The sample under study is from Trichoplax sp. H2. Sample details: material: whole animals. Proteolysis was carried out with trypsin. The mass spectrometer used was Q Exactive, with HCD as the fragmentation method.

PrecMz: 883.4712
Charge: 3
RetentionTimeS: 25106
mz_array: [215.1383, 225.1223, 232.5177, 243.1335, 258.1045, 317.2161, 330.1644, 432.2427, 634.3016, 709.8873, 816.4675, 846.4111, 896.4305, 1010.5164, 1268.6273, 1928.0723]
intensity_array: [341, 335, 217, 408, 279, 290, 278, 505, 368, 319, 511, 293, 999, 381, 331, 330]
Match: IESLLGLSELVNLEELYVSDN(+0.98)GIK
Certainty: good
PTMs: deamidation on N21 | Calculated monoisotopic mass: 2647.3844 Da | Precursor mass error: +2.8 ppm | Intensity explained: 57% | Bond coverage: 6 of 23 | Precursor neutral mass: 2647.392 Da
Peak identities: y3+ 317.22; y4+ 432.24; y6+ 634.30; y8+ 896.43; b2+ 243.13; b3+ 330.16; b2-H2O+ 225.12; a2+ 215.14